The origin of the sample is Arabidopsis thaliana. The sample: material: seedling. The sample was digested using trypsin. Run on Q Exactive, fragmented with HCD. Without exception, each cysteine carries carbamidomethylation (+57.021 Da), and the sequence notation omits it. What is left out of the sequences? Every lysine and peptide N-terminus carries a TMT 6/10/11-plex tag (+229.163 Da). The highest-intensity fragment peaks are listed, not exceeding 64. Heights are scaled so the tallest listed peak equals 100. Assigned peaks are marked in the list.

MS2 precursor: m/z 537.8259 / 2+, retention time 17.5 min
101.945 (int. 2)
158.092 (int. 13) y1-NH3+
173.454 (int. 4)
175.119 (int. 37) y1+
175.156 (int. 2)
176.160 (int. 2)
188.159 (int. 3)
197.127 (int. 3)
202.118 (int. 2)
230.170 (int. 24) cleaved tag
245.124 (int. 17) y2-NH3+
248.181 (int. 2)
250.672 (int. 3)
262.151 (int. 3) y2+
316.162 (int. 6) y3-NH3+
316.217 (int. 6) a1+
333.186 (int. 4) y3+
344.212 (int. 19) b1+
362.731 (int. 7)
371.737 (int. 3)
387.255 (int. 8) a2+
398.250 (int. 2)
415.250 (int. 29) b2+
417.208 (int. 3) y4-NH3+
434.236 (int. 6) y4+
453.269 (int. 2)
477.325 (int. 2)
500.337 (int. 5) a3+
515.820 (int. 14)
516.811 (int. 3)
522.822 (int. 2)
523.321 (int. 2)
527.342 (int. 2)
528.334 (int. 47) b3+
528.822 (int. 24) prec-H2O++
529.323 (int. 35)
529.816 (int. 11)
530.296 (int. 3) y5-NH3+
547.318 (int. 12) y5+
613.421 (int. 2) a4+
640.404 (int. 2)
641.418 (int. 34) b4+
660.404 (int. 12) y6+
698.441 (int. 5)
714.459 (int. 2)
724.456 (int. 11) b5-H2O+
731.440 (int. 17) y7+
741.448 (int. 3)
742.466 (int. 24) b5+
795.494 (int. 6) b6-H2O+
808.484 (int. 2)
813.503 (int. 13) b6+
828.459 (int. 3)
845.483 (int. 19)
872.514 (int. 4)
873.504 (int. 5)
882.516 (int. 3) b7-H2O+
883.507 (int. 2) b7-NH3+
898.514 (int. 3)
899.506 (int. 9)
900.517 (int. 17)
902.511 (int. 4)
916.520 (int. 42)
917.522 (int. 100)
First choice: NAILTASR, high, 99%
Modifications: only the fixed ones
Chemical formula: C43[13C]4H84N13[15N]O14
Precursor mass error: -2.2 ppm
Share of listed intensity explained: 54%
Cleavages seen: 7 of 7
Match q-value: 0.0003